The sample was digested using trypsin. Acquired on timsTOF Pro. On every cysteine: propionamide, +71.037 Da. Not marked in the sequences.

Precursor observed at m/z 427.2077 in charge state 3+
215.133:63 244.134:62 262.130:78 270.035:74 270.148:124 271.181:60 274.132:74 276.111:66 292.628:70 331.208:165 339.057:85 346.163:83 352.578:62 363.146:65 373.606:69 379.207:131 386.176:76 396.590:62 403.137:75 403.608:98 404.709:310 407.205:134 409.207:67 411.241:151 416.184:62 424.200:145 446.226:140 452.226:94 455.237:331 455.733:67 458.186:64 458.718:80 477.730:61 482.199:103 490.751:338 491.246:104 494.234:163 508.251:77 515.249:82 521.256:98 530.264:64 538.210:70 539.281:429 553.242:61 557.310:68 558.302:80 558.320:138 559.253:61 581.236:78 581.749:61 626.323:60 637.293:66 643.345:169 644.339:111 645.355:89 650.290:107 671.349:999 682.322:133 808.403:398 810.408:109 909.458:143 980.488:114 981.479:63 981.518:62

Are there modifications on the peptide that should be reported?
No modifications to list.

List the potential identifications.
SDPATHNEPGVR, 0.99

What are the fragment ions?
671.349 y6
539.281 y10²⁺
808.403 y7
490.751 y9²⁺
455.237 y8²⁺
404.709 y7²⁺
331.208 y3
411.241 y4-NH3
909.458 y8
446.226 y8-H2O²⁺
407.205 int(PATH)
270.148 y5-H2O²⁺
980.488 y9
650.290 int(PATHNE)
482.199 int(THNE)
557.310 y5
530.264 y10-H2O²⁺
553.242 b11²⁺

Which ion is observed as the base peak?
That peak, m/z 671.349, is y6: the last 6 residues (NEPGVR), charge 1+.

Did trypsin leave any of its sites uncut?
No missed cleavages.

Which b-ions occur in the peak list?
b11.